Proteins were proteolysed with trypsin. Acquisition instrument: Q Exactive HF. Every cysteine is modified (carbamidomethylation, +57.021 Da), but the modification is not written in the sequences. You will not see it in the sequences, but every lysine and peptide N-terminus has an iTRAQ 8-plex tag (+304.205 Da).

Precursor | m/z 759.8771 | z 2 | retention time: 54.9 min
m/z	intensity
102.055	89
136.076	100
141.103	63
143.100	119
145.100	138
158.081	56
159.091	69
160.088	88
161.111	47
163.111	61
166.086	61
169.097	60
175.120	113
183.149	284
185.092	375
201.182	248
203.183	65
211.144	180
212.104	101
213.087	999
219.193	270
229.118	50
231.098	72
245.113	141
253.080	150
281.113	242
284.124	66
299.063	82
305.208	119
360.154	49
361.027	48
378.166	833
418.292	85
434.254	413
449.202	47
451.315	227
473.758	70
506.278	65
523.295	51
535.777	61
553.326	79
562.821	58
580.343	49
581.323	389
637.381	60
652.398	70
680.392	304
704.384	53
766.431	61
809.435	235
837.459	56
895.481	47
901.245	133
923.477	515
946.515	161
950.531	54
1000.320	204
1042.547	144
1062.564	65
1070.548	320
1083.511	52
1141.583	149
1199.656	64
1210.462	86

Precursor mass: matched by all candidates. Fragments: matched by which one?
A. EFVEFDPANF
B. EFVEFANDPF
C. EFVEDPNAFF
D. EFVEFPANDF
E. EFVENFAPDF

It is E, EFVENFAPDF.

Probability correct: 99%
Marked peaks:
imm E 102.055
y1+ 166.086
y2+ 281.113
int. APD 284.124
y3-H2O+ 360.154
y3+ 378.166
b1+ 434.254
y4+ 449.202
a2+ 553.326
b2+ 581.323
a3+ 652.398
b3+ 680.392
b4+ 809.435
a5+ 895.481
b5+ 923.477
a6+ 1042.547
b6+ 1070.548
b7+ 1141.583